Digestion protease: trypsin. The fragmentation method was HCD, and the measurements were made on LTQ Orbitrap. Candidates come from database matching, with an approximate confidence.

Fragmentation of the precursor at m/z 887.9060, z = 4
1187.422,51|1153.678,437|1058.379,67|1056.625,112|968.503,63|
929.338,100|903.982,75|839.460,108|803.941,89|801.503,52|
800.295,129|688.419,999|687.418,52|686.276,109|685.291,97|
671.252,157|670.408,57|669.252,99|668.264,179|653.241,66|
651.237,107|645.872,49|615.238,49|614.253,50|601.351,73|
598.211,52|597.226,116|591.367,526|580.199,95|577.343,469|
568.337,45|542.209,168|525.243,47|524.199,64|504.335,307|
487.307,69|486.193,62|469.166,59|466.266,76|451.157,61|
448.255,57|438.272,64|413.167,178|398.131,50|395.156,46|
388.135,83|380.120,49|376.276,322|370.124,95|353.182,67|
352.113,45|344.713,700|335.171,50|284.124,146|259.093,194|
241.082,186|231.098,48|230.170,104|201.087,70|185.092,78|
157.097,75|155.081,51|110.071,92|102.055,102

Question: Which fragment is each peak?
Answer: y4 (688.419), y4^2+ (344.713), y3 (591.367), y9^2+ (577.343), y9 (1153.678), y1 (376.276), y2 (504.335), int(EE) (259.093), int(EE-H2O) (241.082), b7-NH3 (668.264), int(PGEE) (413.167), int(PGEEE) (542.209), int(PGEEEE) (671.252), int(PGE) (284.124), b6-NH3 (597.226), y8 (1056.625), y14^2+ (839.460), intact tag (230.170), imm. E (102.055), b7 (685.291), int(EEE-H2O) (370.124), imm. H (110.071), y13^2+ (803.941), int(EEE) (388.135), int(PS) (185.092), int(PPASL) (466.266), int(PS-CO) (157.097), y15^2+ (903.982), b2 (201.087), y2-NH3 (487.307), int(PPAS) (353.182), y16^2+ (968.503), b5 (486.193), b5-NH3 (469.166), y4-H2O (670.408), y5 (801.503), int(PG) (155.081), b6 (614.253), y10^2+ (645.872), int(EE-CO) (231.098), y9-H2O^2+ (568.337)

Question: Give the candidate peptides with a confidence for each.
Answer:
* AEGNNQAPGEEEEEEEEATNTHPPASLPSQK(tmt) [almost certain, 99%]

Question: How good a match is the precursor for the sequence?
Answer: The m/z should be 887.9079 in theory, so the error is -2.2 ppm.

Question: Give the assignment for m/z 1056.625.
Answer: Identity of m/z 1056.625: y8 - the last 8 residues (PASLPSQK), charge 1+.

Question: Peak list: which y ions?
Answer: y1, y2, y3, y4, y5, y8, y9, y10, y13, y14, y15 and y16.